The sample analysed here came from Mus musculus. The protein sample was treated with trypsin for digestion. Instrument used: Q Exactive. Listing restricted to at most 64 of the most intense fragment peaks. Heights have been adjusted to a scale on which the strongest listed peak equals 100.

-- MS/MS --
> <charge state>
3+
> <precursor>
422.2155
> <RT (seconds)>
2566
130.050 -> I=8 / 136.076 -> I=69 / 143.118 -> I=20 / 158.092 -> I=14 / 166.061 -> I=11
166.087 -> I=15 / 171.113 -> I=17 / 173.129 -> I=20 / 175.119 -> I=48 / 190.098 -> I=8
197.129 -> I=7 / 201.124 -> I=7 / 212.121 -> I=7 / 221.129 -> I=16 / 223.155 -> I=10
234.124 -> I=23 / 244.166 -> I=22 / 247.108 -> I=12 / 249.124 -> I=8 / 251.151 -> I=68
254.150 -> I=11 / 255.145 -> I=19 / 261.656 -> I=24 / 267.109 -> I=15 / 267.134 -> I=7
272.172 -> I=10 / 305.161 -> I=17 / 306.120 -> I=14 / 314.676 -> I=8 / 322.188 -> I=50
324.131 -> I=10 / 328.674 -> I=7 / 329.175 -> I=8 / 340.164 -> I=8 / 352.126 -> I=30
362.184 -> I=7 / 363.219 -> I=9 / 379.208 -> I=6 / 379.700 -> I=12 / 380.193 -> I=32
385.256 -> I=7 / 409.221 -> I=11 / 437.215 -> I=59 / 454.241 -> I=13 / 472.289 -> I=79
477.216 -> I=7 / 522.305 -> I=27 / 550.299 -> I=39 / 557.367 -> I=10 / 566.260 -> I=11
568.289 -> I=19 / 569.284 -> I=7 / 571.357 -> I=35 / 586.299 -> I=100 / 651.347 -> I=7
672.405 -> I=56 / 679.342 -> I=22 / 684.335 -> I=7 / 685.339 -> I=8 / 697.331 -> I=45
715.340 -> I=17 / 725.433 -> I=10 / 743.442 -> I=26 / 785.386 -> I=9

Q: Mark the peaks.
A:
175.119,y1 +R
322.188,y2 +F
212.121,y3++ +T
586.299,y4 +Y
715.340,y5 +E
251.151,b2 +LH
380.193,b3 +E
437.215,b4 +G
550.299,b5 +I
679.342,b6 +E
158.092,y1-NH3
305.161,y2-NH3
568.289,y4-H2O
697.331,y5-H2O
362.184,b3-H2O
223.155,a2
409.221,a4
522.305,a5
651.347,a6
143.118,int GI-CO
171.113,int GI
221.129,int TF-CO
249.124,int TF
267.109,int HE
306.120,int HEG-H2O
324.131,int HEG
136.076,Y immonium

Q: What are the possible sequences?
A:
1. LHEGIEYTFR (99%)

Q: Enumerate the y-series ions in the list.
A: y1, y2, y3, y4 and y5.

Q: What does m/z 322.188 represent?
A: The ion y2 gives the peak at m/z 322.188; it corresponds to the last 2 residues (FR), charge 1+.

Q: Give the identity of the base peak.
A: m/z 586.299 = y4; the last 4 residues (YTFR), charge 1+.